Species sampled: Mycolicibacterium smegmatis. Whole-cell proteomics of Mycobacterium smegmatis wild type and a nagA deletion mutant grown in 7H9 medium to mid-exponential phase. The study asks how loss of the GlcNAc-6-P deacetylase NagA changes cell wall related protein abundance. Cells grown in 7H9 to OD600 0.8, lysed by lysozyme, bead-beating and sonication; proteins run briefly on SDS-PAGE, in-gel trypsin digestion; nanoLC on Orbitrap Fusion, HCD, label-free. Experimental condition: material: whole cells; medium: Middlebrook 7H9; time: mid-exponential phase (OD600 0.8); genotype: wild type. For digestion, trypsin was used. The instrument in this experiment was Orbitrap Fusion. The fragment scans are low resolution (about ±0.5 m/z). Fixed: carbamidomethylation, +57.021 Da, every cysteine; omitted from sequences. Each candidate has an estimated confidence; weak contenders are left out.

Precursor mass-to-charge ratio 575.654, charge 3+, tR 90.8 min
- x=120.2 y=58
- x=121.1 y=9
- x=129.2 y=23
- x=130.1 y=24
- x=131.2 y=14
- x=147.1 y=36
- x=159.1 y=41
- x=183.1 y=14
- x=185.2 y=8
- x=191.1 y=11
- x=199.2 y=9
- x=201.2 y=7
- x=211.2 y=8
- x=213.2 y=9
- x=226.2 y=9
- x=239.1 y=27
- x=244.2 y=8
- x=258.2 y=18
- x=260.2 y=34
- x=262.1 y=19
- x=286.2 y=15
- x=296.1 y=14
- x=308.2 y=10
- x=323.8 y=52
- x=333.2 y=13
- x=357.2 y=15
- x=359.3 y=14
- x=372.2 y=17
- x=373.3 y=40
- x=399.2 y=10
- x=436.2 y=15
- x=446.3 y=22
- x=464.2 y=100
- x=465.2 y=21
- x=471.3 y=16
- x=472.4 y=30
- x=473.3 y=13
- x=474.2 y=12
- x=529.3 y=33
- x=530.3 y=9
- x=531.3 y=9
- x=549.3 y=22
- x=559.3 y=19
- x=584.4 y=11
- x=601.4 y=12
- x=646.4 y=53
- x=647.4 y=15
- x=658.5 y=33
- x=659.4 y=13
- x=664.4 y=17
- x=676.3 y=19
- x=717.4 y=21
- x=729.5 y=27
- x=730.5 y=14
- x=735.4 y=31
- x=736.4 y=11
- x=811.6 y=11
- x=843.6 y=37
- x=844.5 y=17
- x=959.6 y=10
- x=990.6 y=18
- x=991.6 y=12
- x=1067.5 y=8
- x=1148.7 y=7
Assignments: 147.1 y1 +K, 260.2 y2 +L, 373.3 y3 +L, 472.4 y4 +V, 658.5 y5 +W, 729.5 y6 +A, 843.6 y7 +N, 990.6 y8 +F, 1148.7 y10 +SA, 239.1 b2 +HT, 296.1 b3 +G, 464.2 b5 +PA, 664.4 b7 +IS, 735.4 b8 +A, 1067.5 b11 +FNA, 129.2 y1-H2O, 130.1 y1-NH3, 446.3 b5-H2O, 559.3 b6-H2O, 646.4 b7-H2O, 717.4 b8-H2O, 359.3 b8-H2O(2+), 211.2 a2, 436.2 a5, 549.3 a6, 159.1 W immonium, 465.2 b5 iso1, 473.3 y4 iso1, 647.4 b7-H2O iso1, 659.4 y5 iso1, 730.5 y6 iso1, 736.4 b8 iso1, 844.5 y7 iso1, 991.6 y8 iso1
Top candidate: HTGPAISAFNAWVLLK
Confidence: secure, 99%
Molecular formula: C82H125N21O20
Calculated mass: 1723.9410 Da
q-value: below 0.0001
From protein: O-succinylhomoserine sulfhydrylase (metZ, I7FEA6)
Residues: 250-265
Neutral mass: 1723.940 Da